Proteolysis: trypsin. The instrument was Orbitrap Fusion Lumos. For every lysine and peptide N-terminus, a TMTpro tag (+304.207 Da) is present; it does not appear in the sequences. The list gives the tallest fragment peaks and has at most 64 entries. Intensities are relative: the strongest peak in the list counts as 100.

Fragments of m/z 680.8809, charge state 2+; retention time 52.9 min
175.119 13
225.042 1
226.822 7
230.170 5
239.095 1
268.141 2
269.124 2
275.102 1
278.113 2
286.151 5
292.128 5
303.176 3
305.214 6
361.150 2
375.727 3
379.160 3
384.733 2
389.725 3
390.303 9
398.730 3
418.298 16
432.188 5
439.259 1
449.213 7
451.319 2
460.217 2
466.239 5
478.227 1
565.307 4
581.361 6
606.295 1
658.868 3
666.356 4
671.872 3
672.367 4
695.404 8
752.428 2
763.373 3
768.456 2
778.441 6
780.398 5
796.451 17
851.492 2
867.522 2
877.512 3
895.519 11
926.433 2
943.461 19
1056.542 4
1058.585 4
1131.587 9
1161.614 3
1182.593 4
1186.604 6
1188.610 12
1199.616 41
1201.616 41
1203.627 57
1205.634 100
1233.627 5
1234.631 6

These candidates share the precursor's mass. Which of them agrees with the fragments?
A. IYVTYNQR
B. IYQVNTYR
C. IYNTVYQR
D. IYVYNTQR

Answer: C
Tally of matched b and y ions: 7 for A, 5 for B, 13 for C and 7 for D.

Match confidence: 0.99
Ions assigned:
y1 175.119
y2 303.176
y3 466.239
y4 565.307
y5 666.356
y6 780.398
y7 943.461
b1 418.298
b2 581.361
b3 695.404
b4 796.451
b5 895.519
b6 1058.585
y2-NH3 286.151
y3-NH3 449.213
y6-NH3 763.373
y7-NH3 926.433
b4-H2O 778.441
b5-H2O 877.512
a1 390.303
a4 768.456
a5 867.522
precursor-H2O++ 671.872
precursor-NH3++ 672.367
internal YNT-H2O 361.150
internal YNT 379.160
internal YNTV 478.227
whole tag 305.214